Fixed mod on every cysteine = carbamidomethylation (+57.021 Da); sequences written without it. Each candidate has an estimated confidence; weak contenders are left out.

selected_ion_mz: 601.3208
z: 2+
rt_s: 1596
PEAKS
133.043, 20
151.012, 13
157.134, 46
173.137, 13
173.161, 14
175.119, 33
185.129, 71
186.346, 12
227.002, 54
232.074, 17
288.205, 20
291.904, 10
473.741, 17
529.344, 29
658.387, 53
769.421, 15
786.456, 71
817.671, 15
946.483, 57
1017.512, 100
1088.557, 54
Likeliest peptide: IAACQEQILR, very high, 99%
Explained intensity: 82%
Bonds covered: 8 of 9
Taxon: Homo sapiens
Measured neutral mass: 1200.627 Da
Annotated peaks: 175.119 = y1 | 288.205 = y2 | 529.344 = y4 | 658.387 = y5 | 786.456 = y6 | 946.483 = y7 | 473.741 = y7 2+ | 1017.512 = y8 | 1088.557 = y9 | 185.129 = b2 | 769.421 = y6-NH3 | 157.134 = a2 | 232.074 = internal AC | 133.043 = immonium C(cam)

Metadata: The material is from Homo sapiens. Peptides were produced with trypsin as the protease. Instrument: Orbitrap Exploris 480, HCD.